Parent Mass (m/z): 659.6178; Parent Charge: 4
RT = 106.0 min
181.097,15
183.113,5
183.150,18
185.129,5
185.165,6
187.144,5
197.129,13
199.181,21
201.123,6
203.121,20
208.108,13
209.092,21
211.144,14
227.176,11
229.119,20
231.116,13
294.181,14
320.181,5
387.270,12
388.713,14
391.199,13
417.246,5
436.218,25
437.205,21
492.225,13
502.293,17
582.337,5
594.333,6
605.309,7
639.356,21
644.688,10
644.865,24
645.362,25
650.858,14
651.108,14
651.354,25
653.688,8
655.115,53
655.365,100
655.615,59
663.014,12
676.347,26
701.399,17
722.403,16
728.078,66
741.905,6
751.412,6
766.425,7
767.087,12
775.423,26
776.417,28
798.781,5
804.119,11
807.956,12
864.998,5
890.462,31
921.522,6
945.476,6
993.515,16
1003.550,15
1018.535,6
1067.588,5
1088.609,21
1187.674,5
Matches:
1. QPLDPSRLQQALTALLNHHDVLR | 99%
Formula: C115H191N37O34
Explained intensity: 68%
Bond coverage: 13 of 22
Organism: Myxococcus xanthus
Observed mass: 2634.442 Da
Assigned peaks:
387.270 y3
502.293 y4
639.356 y5
320.181 y5(2+)
776.417 y6
388.713 y6(2+)
890.462 y7
1003.550 y8
1187.674 y10
594.333 y10(2+)
644.865 y11(2+)
701.399 y12(2+)
921.522 y16(2+)
728.078 y19(3+)
766.425 y20(3+)
804.119 y21(3+)
1067.588 b19(2+)
208.108 b2-H2O
209.092 b2-NH3
436.218 b4-H2O
437.205 b4-NH3
1018.535 b9-NH3
751.412 b14-H2O(2+)
807.956 b15-H2O(2+)
864.998 b16-NH3(2+)
655.115 precursor-H2O(4+)
655.365 precursor-NH3(4+)
183.150 internal-PL-CO
185.129 internal-AL
199.181 internal-LL-CO
201.123 internal-LD-CO
211.144 internal-PL
227.176 internal-LL
229.119 internal-LD
582.337 internal-PSRLQ
645.362 y11(2+) 13C
655.615 precursor-NH3(4+) 13C

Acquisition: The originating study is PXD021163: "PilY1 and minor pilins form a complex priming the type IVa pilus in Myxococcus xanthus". The material is from Myxococcus xanthus DK 1622. Proteolysis was carried out with trypsin. Data acquired on Q Exactive.